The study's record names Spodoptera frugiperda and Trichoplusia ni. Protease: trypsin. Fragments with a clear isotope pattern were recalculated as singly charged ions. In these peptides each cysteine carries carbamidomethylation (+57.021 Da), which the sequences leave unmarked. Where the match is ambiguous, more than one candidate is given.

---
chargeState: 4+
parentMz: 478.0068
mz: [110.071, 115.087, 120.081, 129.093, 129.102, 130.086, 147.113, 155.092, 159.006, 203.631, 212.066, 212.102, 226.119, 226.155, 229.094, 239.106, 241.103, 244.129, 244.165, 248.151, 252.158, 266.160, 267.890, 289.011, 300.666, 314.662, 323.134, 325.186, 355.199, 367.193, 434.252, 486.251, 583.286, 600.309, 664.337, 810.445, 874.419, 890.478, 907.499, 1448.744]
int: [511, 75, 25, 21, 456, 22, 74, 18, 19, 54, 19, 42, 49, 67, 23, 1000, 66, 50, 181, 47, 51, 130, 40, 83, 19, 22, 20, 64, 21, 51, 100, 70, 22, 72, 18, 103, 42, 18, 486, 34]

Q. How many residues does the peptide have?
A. The peptide is 17 residues long.

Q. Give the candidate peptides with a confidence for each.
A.
#1 HKPAPNNDKPPLNNQPK (99%)

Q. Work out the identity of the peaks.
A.
  147.113 y1
  244.165 y2
  600.309 y5
  810.445 y7
  907.499 y8
  266.160 b2
  434.252 b4
  874.419 b8
  367.193 b10+++
  129.102 y1-H2O
  130.086 y1-NH3
  226.155 y2-H2O
  355.199 y3-NH3
  583.286 y5-NH3
  890.478 y8-NH3
  248.151 b2-H2O
  314.662 b6-NH3++
  212.102 PN internal
  226.119 QP internal
  229.094 NN internal
  244.129 DK internal
  325.186 PLN internal
  664.337 PPLNNQ internal
  110.071 imm H

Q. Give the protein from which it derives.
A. Bifunctional UDP-N-acetylglucosamine transferase and deubiquitinase ALG13 (LOC118276075, A0A9R0DEC7, Spodoptera frugiperda), residues 693 to 709; the same sequence is also encoded elsewhere (other genes: 1).

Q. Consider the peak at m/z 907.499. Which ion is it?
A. Identity of m/z 907.499: y8 - the last 8 residues (PPLNNQPK), charge 1+.